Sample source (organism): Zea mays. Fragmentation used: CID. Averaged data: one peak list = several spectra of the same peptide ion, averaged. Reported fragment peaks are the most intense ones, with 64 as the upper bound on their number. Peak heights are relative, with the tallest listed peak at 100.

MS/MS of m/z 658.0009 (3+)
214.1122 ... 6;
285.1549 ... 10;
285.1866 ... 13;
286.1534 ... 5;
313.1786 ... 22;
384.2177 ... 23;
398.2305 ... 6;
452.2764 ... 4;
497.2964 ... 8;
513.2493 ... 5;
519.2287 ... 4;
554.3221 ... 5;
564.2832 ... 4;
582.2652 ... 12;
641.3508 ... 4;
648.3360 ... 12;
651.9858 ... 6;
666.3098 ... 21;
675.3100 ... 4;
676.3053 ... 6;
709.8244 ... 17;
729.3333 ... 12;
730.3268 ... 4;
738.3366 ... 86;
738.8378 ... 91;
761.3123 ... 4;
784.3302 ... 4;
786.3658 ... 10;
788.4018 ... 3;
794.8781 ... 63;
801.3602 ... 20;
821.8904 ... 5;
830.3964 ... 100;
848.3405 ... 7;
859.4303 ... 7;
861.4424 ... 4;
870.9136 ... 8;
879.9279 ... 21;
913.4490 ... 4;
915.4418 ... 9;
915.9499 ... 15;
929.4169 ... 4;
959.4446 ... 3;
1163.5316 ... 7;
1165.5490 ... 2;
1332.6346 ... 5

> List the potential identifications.
#1 AAAVALGSPAPHQPGQEENK (firm, 99%)

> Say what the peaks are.
214.1122 -> b(3), 285.1866 -> a(4), 313.1786 -> b(4), 384.2177 -> b(5), 497.2964 -> b(6), 519.2287 -> y(4), 554.3221 -> b(7), 582.2652 -> y(10)++, 641.3508 -> b(8), 651.9858 -> p-H2O+++, 666.3098 -> y(12)++, 709.8244 -> y(13)++, 729.3333 -> y(14)-H2O++, 738.3366 -> y(14)++, 738.8378 -> y(14)++ isotope, 784.3302 -> y(7)-NH3, 786.3658 -> y(15)-NH3++, 794.8781 -> y(15)++, 801.3602 -> y(7), 821.8904 -> y(16)-NH3++, 830.3964 -> y(16)++, 870.9136 -> y(17)-H2O++, 879.9279 -> y(17)++, 915.4418 -> y(18)++, 915.9499 -> y(18)++ isotope, 929.4169 -> y(8), 1163.5316 -> y(10)

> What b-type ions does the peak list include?
b3, b4, b5, b6, b7 and b8.

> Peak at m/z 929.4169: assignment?
The identity of the m/z 929.4169 peak is y(8): the last 8 residues (QPGQEENK), charge 1+.

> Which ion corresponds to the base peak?
Peak at m/z 830.3964, assigned y(16)++: the last 16 residues (ALGSPAPHQPGQEENK), charge 2+.

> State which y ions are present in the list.
y4, y7, y8, y10, y12, y13, y14, y15, y16, y17 and y18.